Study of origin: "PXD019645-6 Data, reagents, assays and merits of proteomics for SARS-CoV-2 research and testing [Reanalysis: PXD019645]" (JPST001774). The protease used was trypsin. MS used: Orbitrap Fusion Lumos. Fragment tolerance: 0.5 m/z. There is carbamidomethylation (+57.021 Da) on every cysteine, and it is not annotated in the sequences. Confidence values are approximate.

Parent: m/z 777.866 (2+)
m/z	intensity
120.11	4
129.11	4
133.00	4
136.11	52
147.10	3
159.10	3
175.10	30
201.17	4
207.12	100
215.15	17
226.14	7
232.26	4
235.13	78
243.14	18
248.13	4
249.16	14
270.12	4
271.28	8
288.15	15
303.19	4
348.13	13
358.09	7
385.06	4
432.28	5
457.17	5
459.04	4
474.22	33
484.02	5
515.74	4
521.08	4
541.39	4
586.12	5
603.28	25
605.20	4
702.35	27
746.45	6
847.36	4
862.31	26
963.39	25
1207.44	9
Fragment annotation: 175.10 is y1 +R | 288.15 is y2 +L | 474.22 is y3 +W | 603.28 is y4 +E | 702.35 is y5 +V | 862.31 is y6 +C | 963.39 is y7 +T | 1207.44 is y9 +ED | 235.13 is b2 +AY | 348.13 is b3 +L | 270.12 is y2-H2O | 457.17 is y3-NH3 | 459.04 is b4-H2O | 207.12 is a2 | 136.11 is imm Y | 159.10 is imm W
Ranked matches:
1. AYLEDTCVEWLR | very high
Chemical formula: C69H103N17O22S; Monoisotopic mass: 1553.7184 Da; Explained intensity: 75%; Bonds covered: 9 of 11; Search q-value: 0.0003; Measured neutral mass: 1553.717 Da; Order not fixed by the main ion series: A1-Y2, E4-D5